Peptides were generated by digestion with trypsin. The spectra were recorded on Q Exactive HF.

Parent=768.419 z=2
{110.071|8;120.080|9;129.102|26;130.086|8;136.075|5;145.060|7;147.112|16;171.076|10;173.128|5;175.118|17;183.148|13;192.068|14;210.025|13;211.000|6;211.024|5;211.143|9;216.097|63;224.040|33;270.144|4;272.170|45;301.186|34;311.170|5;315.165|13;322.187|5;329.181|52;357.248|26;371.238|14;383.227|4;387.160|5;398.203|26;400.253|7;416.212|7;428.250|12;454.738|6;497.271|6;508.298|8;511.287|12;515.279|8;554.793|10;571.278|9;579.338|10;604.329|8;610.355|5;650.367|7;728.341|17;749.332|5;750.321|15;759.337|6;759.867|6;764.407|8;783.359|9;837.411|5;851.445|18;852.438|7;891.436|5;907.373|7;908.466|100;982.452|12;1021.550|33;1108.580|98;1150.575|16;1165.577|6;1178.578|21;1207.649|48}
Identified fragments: 175.118: y1 | 272.170: y2 | 371.238: y3 | 508.298: y4 | 579.338: y5 | 650.367: y6 | 764.407: y7 | 851.445: y8 | 908.466: y9 | 454.738: y9^2+ | 1021.550: y10 | 1108.580: y11 | 554.793: y11^2+ | 1207.649: y12 | 604.329: y12^2+ | 145.060: b2 | 216.097: b3 | 329.181: b4 | 428.250: b5 | 515.279: b6 | 891.436: y9-17 | 311.170: b4-18 | 497.271: b6-18 | 610.355: b7-18 | 301.186: a4 | 400.253: a5 | 110.071: imm H
Candidate sequences:
* SGAIVSIGSNAAHVPR (confidence 99%)
Intensity explained: 61% | Bonds covered: 14 of 15